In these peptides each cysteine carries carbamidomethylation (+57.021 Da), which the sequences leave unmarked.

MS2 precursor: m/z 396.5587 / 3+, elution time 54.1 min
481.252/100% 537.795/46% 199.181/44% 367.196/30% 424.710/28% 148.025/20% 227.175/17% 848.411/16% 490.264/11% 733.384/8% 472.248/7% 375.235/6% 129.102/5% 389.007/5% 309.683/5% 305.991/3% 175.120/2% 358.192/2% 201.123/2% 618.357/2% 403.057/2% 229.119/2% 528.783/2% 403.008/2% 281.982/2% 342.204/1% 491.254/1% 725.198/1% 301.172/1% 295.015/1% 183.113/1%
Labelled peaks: y1 +R (175.120), y3 +TV (375.235), y4 +D (490.264), y5 +K (618.357), y5^2 (309.683), y6 +D (733.384), y6^2 (367.196), y7 +D (848.411), y7^2 (424.710), y8^2 +I (481.252), y9^2 +L (537.795), b2 +LL (227.175), y4-H2O (472.248), y5-NH3^2 (301.172), y6-H2O^2 (358.192), a2 (199.181), int(TV-H2O) (183.113), int(TV) (201.123), int(ID) (229.119), int(LID) (342.204)
Candidate: LLIDDKDTVR, high, 99%
PTMs: none
Calculated mass: 1186.6558 Da
Organism: Homo sapiens

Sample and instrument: This one is from Homo sapiens. The technique used to fragment the peptides was HCD.